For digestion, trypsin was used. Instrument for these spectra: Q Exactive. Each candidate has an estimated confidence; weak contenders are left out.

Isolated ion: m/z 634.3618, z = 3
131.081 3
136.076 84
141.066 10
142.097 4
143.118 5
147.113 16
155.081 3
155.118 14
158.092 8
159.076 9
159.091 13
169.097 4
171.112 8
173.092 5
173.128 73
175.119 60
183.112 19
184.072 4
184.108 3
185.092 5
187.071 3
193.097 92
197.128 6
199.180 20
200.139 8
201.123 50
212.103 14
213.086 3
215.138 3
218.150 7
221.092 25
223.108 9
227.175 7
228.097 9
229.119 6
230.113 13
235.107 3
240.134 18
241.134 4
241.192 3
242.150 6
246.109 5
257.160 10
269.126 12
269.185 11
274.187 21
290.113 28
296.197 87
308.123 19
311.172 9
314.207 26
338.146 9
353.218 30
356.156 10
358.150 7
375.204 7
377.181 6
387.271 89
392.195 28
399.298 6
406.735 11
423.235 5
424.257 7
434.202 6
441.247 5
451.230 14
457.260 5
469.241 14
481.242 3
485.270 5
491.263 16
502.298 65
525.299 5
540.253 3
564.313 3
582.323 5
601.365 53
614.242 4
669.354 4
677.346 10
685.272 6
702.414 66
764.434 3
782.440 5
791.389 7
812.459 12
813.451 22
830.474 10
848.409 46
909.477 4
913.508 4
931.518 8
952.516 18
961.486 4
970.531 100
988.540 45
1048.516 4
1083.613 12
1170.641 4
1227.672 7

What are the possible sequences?
ISLLGATGSIGTQTVDIVR (prob. 99%)

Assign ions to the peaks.
970.531 → y9-H2O+
387.271 → y3+
296.197 → b3-H2O+
173.128 → a2+
702.414 → y6+
502.298 → y4+
175.119 → y1+
601.365 → y5+
201.123 → b2+
988.540 → y9+
314.207 → b3+
813.451 → y7-NH3+
274.187 → y2+
199.180 → LL-CO internal
183.112 → b2-H2O+
212.103 → TQ-H2O internal
230.113 → TQ internal
1083.613 → y10-H2O+
812.459 → y7-H2O+
406.735 → y7-H2O++
257.160 → y2-NH3+
830.474 → y7+
141.066 → TG-H2O internal
228.097 → TGS-H2O internal
159.076 → TG internal
931.518 → y8+
171.112 → LG internal
158.092 → y1-NH3+
1227.672 → y12-H2O+
227.175 → LL internal
242.150 → LGA internal
229.119 → DI internal
143.118 → LG-CO internal
246.109 → TGS internal
782.440 → b9-H2O+
457.260 → y8-H2O++
173.092 → AT internal
485.270 → y4-NH3+
1170.641 → y11-H2O+
913.508 → y8-H2O+
131.081 → TG-CO internal
155.081 → AT-H2O internal

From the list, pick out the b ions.
b2 and b3.

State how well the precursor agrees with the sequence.
Error in ppm: +0.3 (calculated m/z 634.3616).

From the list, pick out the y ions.
y1, y2, y3, y4, y5, y6, y7, y8 and y9.

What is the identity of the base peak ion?
The ion y9-H2O+ accounts for m/z 970.531: the last 9 residues (GTQTVDIVR), charge 1+ after loss of water.